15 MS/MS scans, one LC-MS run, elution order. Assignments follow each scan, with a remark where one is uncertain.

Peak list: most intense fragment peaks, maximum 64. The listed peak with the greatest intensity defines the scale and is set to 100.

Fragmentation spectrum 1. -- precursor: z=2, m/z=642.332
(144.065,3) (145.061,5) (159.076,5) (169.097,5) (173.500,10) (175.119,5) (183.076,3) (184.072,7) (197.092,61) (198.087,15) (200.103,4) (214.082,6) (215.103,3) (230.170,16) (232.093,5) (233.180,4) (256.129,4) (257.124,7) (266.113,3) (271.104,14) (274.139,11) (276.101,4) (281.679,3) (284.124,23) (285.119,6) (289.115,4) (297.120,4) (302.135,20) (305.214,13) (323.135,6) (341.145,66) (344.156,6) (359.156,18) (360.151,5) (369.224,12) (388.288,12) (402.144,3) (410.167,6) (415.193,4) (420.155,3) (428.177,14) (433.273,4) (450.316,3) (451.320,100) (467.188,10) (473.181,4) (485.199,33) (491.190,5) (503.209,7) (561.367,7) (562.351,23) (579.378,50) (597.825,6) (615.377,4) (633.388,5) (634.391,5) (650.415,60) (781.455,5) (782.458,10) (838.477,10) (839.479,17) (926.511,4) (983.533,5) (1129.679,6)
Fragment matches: 451.320 = y1, 341.145 = b4-H2O, 197.092 = b2-H2O, 650.415 = y3, 579.378 = y2, 485.199 = b6-H2O, 284.124 = b3-H2O, 562.351 = y2-NH3, 302.135 = b3, 359.156 = b4, 428.177 = b5-H2O, 305.214 = cleaved tag, 274.139 = a3, 838.477 = y5, 503.209 = b6, 561.367 = y2-H2O, 214.082 = int. SGS-H2O, 145.061 = int. SG, 232.093 = int. SGS, 159.076 = int. AS, 633.388 = y3-NH3, 781.455 = y4, 276.101 = int. SGM, 200.103 = int. AQ, 289.115 = int. SGSG, 215.103 = b2, 144.065 = b1
Top candidate: [+42.0106]-TASGSGMAQK[+304.2071] (confidence 99%)
Bond coverage: 9 of 9
Measured neutral mass: 1282.649 Da

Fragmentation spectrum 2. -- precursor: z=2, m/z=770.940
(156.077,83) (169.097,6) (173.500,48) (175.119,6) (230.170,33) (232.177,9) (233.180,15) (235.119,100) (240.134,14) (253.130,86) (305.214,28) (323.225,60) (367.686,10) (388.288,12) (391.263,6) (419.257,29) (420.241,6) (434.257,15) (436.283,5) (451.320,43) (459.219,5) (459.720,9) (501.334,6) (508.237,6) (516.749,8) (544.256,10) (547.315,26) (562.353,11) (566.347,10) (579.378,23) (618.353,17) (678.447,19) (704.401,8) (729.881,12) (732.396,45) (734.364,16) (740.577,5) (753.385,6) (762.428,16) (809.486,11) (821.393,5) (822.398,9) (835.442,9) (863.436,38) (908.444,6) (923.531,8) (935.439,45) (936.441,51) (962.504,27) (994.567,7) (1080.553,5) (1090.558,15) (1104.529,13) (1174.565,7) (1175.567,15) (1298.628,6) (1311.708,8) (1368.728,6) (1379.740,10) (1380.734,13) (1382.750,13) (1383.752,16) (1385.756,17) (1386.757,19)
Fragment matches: 732.396 = b4, 451.320 = y1, 863.436 = b5, 419.257 = b1, 305.214 = cleaved tag, 962.504 = b6, 547.315 = b2, 579.378 = y2, 678.447 = y3, 618.353 = b3, 762.428 = precursor-NH3++, 1090.558 = b7, 562.353 = y2-NH3, 809.486 = y4, 835.442 = a5, 923.531 = y5, 704.401 = a4, 994.567 = y6, 391.263 = a1
Top candidate: [+304.2071]-NQANMVQK[+304.2071] (confidence 99%)
Bond coverage: 7 of 7
Measured neutral mass: 1539.865 Da

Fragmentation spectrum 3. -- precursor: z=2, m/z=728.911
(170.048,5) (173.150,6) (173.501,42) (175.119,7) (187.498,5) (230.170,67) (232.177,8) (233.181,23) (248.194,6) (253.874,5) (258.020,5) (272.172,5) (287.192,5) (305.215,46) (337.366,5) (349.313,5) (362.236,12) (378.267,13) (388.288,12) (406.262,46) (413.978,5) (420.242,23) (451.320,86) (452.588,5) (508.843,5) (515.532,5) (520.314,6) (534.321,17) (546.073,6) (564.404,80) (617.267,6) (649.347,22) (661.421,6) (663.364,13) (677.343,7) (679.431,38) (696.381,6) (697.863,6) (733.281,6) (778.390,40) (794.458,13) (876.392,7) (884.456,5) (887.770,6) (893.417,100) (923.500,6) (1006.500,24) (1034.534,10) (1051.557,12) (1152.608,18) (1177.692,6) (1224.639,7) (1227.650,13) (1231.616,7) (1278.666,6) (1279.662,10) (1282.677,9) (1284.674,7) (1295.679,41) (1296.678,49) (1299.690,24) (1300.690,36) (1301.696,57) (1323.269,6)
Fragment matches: 893.417 = b5, 451.320 = y1, 564.404 = y2, 305.215 = cleaved tag, 406.262 = b1, 778.390 = b4, 679.431 = y3, 1006.500 = b6, 534.321 = b2, 663.364 = b3, 378.267 = a1, 794.458 = y4, 1051.557 = y6, 1034.534 = y6-NH3, 876.392 = b5-NH3, 923.500 = y5, 661.421 = y3-H2O
Top candidate: [+304.2071]-TQEDDLK[+304.2071] (confidence 99%)
Bond coverage: 6 of 6
Measured neutral mass: 1455.807 Da

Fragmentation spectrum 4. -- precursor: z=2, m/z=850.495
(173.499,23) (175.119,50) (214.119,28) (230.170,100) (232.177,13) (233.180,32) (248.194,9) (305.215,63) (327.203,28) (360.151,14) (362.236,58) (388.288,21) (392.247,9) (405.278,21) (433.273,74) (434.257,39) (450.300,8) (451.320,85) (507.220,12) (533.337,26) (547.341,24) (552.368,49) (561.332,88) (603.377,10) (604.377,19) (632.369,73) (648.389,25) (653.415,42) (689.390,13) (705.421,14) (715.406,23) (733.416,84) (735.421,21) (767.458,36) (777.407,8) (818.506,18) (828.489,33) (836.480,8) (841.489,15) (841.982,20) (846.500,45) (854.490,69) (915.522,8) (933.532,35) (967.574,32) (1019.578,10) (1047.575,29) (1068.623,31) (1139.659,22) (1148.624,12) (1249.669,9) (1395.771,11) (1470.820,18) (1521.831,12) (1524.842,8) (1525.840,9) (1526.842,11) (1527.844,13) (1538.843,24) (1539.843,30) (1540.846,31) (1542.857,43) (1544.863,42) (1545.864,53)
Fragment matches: 561.332 = b3, 451.320 = y1, 733.416 = b5, 433.273 = b2, 632.369 = b4, 854.490 = y5, 305.215 = cleaved tag, 362.236 = b1, 552.368 = y2, 846.500 = b6, 653.415 = y3, 767.458 = y4, 933.532 = b7, 828.489 = b6-H2O, 967.574 = y6, 1068.623 = y7, 1047.575 = b8, 533.337 = a3, 715.406 = b5-H2O, 1139.659 = y8, 405.278 = a2, 841.982 = precursor-NH3++, 604.377 = a4, 818.506 = a6, 841.489 = precursor-H2O++, 705.421 = a5, 1148.624 = b9, 1019.578 = a8, 1249.669 = b10, 915.522 = b7-H2O, 836.480 = y5-H2O
Top candidate: [+304.2071]-GAQATLSNTTK[+304.2071] (confidence 99%)
Bond coverage: 10 of 10
Measured neutral mass: 1698.975 Da

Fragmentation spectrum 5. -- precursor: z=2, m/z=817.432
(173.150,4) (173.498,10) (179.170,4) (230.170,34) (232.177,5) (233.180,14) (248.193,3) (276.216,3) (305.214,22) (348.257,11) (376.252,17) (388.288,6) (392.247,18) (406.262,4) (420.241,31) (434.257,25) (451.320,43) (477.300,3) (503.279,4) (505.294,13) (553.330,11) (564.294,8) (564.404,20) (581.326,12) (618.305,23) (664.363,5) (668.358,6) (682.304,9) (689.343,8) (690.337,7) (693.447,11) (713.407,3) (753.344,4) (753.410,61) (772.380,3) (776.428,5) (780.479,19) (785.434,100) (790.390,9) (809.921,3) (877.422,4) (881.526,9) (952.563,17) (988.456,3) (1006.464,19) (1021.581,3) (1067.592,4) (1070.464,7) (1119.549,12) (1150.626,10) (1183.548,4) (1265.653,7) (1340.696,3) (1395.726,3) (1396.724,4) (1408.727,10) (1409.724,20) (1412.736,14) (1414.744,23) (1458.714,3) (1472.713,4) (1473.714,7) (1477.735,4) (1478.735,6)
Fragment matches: 785.434 = precursor-CH4SO++, 451.320 = y1, 420.241 = b1, 618.305 = b3-CH4SO, 305.214 = cleaved tag, 564.404 = y2, 1006.464 = b7-CH4SO, 780.479 = y4, 392.247 = a1, 952.563 = y6, 1119.549 = b8-CH4SO, 693.447 = y3, 1150.626 = y8-CH4SO, 881.526 = y5, 682.304 = b3, 790.390 = b5-CH4SO, 689.343 = b4-CH4SO, 1070.464 = b7, 1067.592 = y7, 503.279 = b2-CH4SO, 1183.548 = b8, 877.422 = b6-CH4SO, 753.344 = b4
Top candidate: [+304.2071]-DM[+15.9949]DATSELK[+304.2071] (confidence 99%)
Bond coverage: 8 of 8
Measured neutral mass: 1632.849 Da

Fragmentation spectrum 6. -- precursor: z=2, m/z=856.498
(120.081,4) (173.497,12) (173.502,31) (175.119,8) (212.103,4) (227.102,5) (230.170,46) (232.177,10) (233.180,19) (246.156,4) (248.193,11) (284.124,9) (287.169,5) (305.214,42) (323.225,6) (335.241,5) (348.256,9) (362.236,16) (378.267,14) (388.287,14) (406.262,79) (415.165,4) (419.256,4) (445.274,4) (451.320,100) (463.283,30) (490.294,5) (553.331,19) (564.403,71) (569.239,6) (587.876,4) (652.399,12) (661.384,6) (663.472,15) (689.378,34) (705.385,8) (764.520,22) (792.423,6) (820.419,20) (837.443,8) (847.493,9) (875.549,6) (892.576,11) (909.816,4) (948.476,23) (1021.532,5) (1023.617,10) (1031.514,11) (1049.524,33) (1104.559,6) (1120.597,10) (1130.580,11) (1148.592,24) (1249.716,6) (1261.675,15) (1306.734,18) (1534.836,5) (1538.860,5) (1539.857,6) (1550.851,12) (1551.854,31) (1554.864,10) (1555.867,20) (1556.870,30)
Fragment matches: 451.320 = y1, 406.262 = b1, 564.403 = y2, 305.214 = cleaved tag, 689.378 = b4, 1049.524 = b7, 463.283 = b2, 1148.592 = b8, 948.476 = b6, 764.520 = y4, 820.419 = b5, 1306.734 = y9, 1261.675 = b9, 663.472 = y3, 378.267 = a1, 892.576 = y5, 1130.580 = b8-H2O, 1031.514 = b7-H2O, 1120.597 = a8, 1023.617 = y6, 847.493 = precursor-H2O++, 284.124 = int. GPE, 1249.716 = y8, 661.384 = a4, 792.423 = a5, 875.549 = y5-NH3, 227.102 = int. PE, 1021.532 = a7, 415.165 = int. GPEM, 445.274 = b2-H2O
Top candidate: [+304.2071]-TGPEMQTVLK[+304.2071] (confidence 99%)
Bond coverage: 8 of 9
Measured neutral mass: 1710.981 Da

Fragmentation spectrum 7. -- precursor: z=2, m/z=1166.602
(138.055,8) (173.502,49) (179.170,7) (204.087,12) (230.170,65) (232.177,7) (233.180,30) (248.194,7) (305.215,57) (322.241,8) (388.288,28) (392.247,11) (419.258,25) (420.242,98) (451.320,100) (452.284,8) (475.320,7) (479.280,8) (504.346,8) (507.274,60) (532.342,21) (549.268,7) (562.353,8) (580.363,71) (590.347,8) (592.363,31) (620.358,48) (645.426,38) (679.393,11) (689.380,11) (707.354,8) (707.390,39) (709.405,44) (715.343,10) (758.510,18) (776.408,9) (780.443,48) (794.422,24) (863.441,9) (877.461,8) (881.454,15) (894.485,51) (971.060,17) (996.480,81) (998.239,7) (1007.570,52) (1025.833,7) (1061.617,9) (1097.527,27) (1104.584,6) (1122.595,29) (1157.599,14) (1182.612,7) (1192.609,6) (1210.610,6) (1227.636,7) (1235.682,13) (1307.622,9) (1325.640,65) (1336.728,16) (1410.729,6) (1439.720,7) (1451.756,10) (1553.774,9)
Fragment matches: 451.320 = y1, 420.242 = b1, 996.480 = b7, 580.363 = y2, 1325.640 = b10, 507.274 = b2, 305.215 = cleaved tag, 1007.570 = y6, 894.485 = y5, 620.358 = b3, 780.443 = y4, 709.405 = y3, 707.390 = b4, 592.363 = a3, 1122.595 = y7, 1097.527 = b8, 794.422 = b5, 1336.728 = y9, 881.454 = b6, 1157.599 = precursor-H2O++, 1235.682 = y8, 679.393 = a4, 392.247 = a1, 689.380 = b4-H2O, 1451.756 = y10, 1307.622 = b10-H2O, 776.408 = b5-H2O, 863.441 = b6-H2O, 877.461 = y5-NH3, 479.280 = a2, 562.353 = y2-H2O, 1182.612 = a9, 1192.609 = b9-H2O, 1104.584 = y7-H2O, 1210.610 = b9
Top candidate: [+304.2071]-DSLSSSDTLDLNAEEK[+304.2071] (confidence 99%)
Bond coverage: 15 of 15
Measured neutral mass: 2331.189 Da

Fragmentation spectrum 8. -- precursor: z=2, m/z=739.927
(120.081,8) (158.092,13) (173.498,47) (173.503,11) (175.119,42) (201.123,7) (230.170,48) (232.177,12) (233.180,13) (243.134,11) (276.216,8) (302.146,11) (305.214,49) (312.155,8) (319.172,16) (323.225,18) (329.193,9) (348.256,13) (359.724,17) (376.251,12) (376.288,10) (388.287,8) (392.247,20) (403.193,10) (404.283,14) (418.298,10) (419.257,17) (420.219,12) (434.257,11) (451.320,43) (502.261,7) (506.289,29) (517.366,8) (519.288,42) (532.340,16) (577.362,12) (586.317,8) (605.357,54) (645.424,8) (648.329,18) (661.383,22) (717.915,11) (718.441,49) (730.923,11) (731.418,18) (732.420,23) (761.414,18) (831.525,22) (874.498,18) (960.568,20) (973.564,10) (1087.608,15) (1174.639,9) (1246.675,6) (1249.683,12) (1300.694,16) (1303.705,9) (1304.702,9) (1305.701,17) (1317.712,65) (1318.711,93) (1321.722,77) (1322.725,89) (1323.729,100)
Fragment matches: 605.357 = b3, 718.441 = b4, 305.214 = cleaved tag, 519.288 = y5, 175.119 = y1, 506.289 = b2, 831.525 = b5, 960.568 = b6, 392.247 = b1, 731.418 = precursor-NH3++, 761.414 = y7, 648.329 = y6, 874.498 = y8, 319.172 = y3, 1087.608 = y10, 158.092 = y1-NH3, 577.362 = a3, 420.219 = y4, 302.146 = y3-NH3, 730.923 = precursor-H2O++, 973.564 = y9, 403.193 = y4-NH3, 502.261 = y5-NH3
Top candidate: [+304.2071]-SNVILEVTSGR (confidence 99%)
Bond coverage: 9 of 10
Measured neutral mass: 1477.839 Da

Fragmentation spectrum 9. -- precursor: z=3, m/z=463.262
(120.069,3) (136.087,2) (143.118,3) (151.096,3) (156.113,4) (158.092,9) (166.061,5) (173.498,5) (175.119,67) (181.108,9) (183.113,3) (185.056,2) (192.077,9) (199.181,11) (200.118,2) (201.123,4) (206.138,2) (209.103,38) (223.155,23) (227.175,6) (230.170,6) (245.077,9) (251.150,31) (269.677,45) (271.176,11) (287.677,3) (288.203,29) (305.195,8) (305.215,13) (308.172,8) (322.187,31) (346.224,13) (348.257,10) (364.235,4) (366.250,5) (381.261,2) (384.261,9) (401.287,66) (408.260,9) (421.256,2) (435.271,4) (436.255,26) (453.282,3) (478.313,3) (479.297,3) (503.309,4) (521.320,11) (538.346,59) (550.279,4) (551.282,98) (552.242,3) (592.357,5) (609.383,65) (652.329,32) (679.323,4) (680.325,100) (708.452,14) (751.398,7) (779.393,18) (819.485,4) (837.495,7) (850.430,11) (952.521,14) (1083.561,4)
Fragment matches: 680.325 = b3, 551.282 = b2, 538.346 = y2, 269.677 = y2++, 652.329 = a3, 436.255 = b1, 708.452 = y4, 952.521 = y6, 346.224 = y4-NH3++, 305.215 = cleaved tag, 850.430 = b5, 521.320 = y2-NH3, 245.077 = int. DE, 408.260 = a1, 837.495 = y5, 819.485 = y5-H2O
Top candidate: [+304.2071]-MDELGSK[+304.2071] (confidence 75%)
Measured neutral mass: 1386.764 Da

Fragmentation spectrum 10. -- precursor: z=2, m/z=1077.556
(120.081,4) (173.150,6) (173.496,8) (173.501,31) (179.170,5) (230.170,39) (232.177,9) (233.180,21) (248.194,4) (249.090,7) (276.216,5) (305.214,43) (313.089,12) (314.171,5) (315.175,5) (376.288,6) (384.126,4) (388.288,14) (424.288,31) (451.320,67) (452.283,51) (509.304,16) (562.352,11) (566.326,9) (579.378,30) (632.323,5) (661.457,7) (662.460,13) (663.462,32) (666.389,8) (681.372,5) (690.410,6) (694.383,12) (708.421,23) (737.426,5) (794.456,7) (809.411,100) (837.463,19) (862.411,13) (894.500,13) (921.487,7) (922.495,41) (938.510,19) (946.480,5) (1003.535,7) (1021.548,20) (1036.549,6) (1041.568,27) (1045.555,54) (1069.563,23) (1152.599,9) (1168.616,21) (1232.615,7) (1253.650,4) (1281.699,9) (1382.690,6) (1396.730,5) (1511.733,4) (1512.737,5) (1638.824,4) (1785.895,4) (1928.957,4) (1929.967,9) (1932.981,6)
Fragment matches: 809.411 = b5, 451.320 = y1, 1045.555 = precursor-CH4SO++, 452.283 = b1, 305.214 = cleaved tag, 922.495 = b6, 424.288 = a1, 579.378 = y2, 1041.568 = a7, 1069.563 = b7, 708.421 = y3, 1168.616 = y7-CH4SO, 1021.548 = y6-CH4SO, 837.463 = y4, 938.510 = y5, 509.304 = b2, 894.500 = a6, 694.383 = b4, 562.352 = y2-NH3, 1281.699 = y8-CH4SO, 566.326 = b3, 1152.599 = b8-CH4SO, 666.389 = a4, 1232.615 = y7, 249.090 = int. M[+15.9949]T, 921.487 = y5-NH3, 1382.690 = b10-CH4SO, 690.410 = y3-H2O, 1396.730 = y9-CH4SO, 1512.737 = b11-CH4SO 13C, 120.081 = Imm-F, 1511.733 = b11-CH4SO, 1638.824 = y12-CH4SO, 1253.650 = b9-CH4SO
Top candidate: [+304.2071]-FGGQDIFM[+15.9949]TEEQK[+304.2071] (confidence 99%)
Bond coverage: 12 of 12
Measured neutral mass: 2153.097 Da

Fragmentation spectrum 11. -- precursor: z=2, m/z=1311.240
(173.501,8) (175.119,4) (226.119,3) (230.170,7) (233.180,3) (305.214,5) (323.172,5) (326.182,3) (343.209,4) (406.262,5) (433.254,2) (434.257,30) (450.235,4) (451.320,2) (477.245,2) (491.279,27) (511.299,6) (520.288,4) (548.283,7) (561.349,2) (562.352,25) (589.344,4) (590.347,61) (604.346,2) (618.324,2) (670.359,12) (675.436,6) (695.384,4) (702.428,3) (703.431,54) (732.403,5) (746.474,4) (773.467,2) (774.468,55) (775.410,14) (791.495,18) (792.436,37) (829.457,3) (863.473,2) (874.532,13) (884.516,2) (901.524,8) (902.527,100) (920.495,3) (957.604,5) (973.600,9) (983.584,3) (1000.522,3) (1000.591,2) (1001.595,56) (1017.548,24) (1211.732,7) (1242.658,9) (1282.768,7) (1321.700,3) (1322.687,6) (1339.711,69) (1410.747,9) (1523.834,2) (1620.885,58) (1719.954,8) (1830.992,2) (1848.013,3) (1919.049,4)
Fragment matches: 902.527 = b6, 1339.711 = y14, 590.347 = b3, 1620.885 = y17, 1001.595 = b7, 774.468 = b5, 703.431 = b4, 792.436 = y8, 434.257 = b1, 491.279 = b2, 562.352 = a3, 1017.548 = y11, 775.410 = y8-NH3, 874.532 = a6, 670.359 = y14++, 973.600 = a7, 1242.658 = y13, 1410.747 = y15, 1719.954 = y18, 1211.732 = b9, 1282.768 = b10, 548.283 = int. PPQPGA, 511.299 = y5, 1322.687 = y14-NH3, 675.436 = a4, 323.172 = int. PPQ, 406.262 = a1, 305.214 = cleaved tag, 343.209 = y3, 695.384 = y7, 746.474 = a5, 175.119 = y1, 450.235 = int. PPSPA, 1919.049 = y20, 326.182 = y3-NH3, 1848.013 = y19, 1000.522 = y11-NH3, 920.495 = y10, 1321.700 = y14-H2O, 983.584 = b7-H2O, 226.119 = int. PQ, 884.516 = b6-H2O, 863.473 = y9, 1830.992 = y19-NH3, 477.245 = int. PPQPG, 604.346 = int. PLAPPQ, 1523.834 = y16
Top candidate: [+304.2071]-EGVLAQVPLAPPQPGAPPSPAPAR (confidence 99%)
Bond coverage: 19 of 23
Measured neutral mass: 2620.465 Da

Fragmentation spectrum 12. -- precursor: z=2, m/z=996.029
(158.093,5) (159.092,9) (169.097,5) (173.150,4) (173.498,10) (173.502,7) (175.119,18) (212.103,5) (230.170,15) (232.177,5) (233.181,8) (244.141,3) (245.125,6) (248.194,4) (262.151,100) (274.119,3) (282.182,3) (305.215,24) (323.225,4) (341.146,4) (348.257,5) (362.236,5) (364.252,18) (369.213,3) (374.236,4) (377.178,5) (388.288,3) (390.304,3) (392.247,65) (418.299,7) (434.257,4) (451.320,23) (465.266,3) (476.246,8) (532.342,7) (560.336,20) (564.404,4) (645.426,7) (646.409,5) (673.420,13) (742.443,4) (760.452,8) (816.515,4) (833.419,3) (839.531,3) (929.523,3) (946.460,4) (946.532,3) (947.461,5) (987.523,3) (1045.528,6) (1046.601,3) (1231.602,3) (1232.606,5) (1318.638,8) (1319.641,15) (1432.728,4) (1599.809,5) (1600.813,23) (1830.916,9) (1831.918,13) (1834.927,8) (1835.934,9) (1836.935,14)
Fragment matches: 262.151 = y2, 392.247 = b1, 305.215 = cleaved tag, 560.336 = b3, 364.252 = a1, 175.119 = y1, 673.420 = b4, 159.092 = Imm-W, 760.452 = b5, 476.246 = y4, 1318.638 = y11, 532.342 = a3, 645.426 = a4, 245.125 = y2-NH3, 1045.528 = y9, 377.178 = y3, 158.093 = y1-NH3, 169.097 = int. PA, 947.461 = y8 13C, 1599.809 = y14, 946.460 = y8, 742.443 = b5-H2O, 274.119 = int. SW, 244.141 = y2-H2O, 282.182 = int. PAI, 1231.602 = y10, 987.523 = precursor-NH3++, 369.213 = int. PAIS, 946.532 = b6
Top candidate: [+304.2071]-SPAISWVNNLEVDSR (confidence 99%)
Bond coverage: 10 of 14
Measured neutral mass: 1990.043 Da

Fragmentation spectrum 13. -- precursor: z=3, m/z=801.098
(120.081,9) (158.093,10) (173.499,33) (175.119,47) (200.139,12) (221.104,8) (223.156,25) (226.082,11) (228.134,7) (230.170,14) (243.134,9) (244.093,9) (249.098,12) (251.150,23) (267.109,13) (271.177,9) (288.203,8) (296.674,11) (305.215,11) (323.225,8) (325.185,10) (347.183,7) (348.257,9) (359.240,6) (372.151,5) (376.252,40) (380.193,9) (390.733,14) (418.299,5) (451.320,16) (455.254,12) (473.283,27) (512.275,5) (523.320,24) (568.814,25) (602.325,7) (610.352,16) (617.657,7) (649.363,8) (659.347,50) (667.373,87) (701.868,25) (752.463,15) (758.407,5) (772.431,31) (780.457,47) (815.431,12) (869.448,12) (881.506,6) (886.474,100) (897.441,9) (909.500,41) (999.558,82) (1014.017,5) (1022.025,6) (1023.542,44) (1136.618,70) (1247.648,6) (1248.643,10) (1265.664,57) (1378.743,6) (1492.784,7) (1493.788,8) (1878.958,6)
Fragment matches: 886.474 = y8, 667.373 = b4, 999.558 = y9, 1136.618 = b8, 1265.664 = b9, 659.347 = y6, 780.457 = b5, 175.119 = y1, 1023.542 = b7, 909.500 = b6, 376.252 = b1, 772.431 = y7, 473.283 = y4, 701.868 = b10++, 568.814 = y10++, 223.156 = int. HL-CO, 523.320 = b2, 251.150 = int. HL, 610.352 = b3, 752.463 = a5, 267.109 = int. EH, 815.431 = b12++, 869.448 = y8-NH3, 249.098 = int. EH-H2O, 200.139 = int. NL-CO, 226.082 = int. EN-H2O, 305.215 = cleaved tag, 1248.643 = b9-NH3, 158.093 = y1-NH3, 348.257 = a1, 243.134 = int. LE, 120.081 = Imm-F, 380.193 = int. LEH, 244.093 = int. EN, 271.177 = y2-NH3, 1493.788 = y13 13C, 649.363 = b4-H2O, 288.203 = y2, 1492.784 = y13, 228.134 = int. NL, 602.325 = y5, 1022.025 = b16++, 1247.648 = b9-H2O, 881.506 = a6, 1878.958 = y17, 359.240 = y3, 1378.743 = y12, 372.151 = int. GENA, 758.407 = b11++
Top candidate: [+304.2071]-AFSGLENLEHLNLGENAIR (confidence 99%)
Bond coverage: 18 of 18
Measured neutral mass: 2400.272 Da

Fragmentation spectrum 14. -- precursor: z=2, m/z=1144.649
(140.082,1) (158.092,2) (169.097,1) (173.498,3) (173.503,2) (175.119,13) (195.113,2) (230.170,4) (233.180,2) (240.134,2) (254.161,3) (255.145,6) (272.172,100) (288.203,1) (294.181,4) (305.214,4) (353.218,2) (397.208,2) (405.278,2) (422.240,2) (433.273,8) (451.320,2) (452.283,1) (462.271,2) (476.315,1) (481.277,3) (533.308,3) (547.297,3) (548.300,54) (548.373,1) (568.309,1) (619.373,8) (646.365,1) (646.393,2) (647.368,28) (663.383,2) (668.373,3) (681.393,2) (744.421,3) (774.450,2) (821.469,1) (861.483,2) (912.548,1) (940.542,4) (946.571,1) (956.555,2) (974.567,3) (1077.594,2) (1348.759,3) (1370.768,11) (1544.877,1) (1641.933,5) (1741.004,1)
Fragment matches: 272.172 = y2, 548.300 = b2, 647.368 = b3, 175.119 = y1, 619.373 = a3, 433.273 = b1, 255.145 = y2-NH3, 1641.933 = y16, 305.214 = cleaved tag, 940.542 = b6, 294.181 = int. VPP, 1348.759 = y13, 744.421 = b4, 254.161 = y2-H2O, 668.373 = y6, 533.308 = int. PPVPAA, 481.277 = int. PAALQ, 405.278 = a1, 240.134 = int. PAA, 397.208 = int. PALD, 195.113 = int. PP, 462.271 = int. PPVPA, 158.092 = y1-NH3, 353.218 = int. PAAL, 1544.877 = y15, 568.309 = int. PAALQS, 821.469 = y16++, 912.548 = a6, 169.097 = int. PA, 1741.004 = y17
Top candidate: [+304.2071]-QDVPPVPAALQSLPALDPR (confidence 90%)
Bond coverage: 8 of 18
Measured neutral mass: 2287.283 Da

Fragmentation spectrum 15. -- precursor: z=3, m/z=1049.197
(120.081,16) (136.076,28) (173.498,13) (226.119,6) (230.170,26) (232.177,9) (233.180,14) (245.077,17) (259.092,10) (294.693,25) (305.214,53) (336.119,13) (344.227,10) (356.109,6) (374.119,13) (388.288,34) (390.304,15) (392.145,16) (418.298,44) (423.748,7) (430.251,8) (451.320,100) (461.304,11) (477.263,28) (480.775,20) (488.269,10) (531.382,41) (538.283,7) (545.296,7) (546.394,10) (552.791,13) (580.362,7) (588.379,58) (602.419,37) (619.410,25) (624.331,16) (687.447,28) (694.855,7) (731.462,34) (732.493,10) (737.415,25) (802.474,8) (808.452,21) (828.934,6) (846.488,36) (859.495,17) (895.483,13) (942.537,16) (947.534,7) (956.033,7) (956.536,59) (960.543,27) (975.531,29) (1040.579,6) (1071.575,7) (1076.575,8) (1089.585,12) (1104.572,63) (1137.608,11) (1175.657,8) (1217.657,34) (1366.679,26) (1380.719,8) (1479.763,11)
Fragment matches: 451.320 = y1, 1104.572 = b7, 588.379 = y2, 305.214 = cleaved tag, 418.298 = b1, 531.382 = b2, 602.419 = b3, 846.488 = b5, 1217.657 = b8, 731.462 = b4, 975.531 = b6, 687.447 = y3, 136.076 = Imm-Y, 960.543 = y6, 294.693 = y2++, 480.775 = y6++, 245.077 = int. ED, 859.495 = y5, 942.537 = y6-H2O, 120.081 = Imm-F, 392.145 = int. DFE, 390.304 = a1, 336.119 = int. YGD, 374.119 = int. EDE, 1089.585 = y7, 344.227 = y3++, 259.092 = int. EE, 1380.719 = b9, 1076.575 = a7, 430.251 = y5++, 802.474 = y4, 947.534 = a6, 1071.575 = y7-H2O, 545.296 = y7++, 356.109 = int. EDE-H2O
Top candidate: [+304.2071]-LLAEDEELYGDFEDLETGDVHK[+304.2071] (confidence 99%)
Bond coverage: 16 of 21
Measured neutral mass: 3144.569 Da

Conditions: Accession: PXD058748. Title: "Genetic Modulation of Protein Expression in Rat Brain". The sample material stems from Rattus norvegicus. Sample conditions: material: whole brain. Enzyme: trypsin. The mass spectrometer used was Orbitrap Fusion, with HCD as the fragmentation method.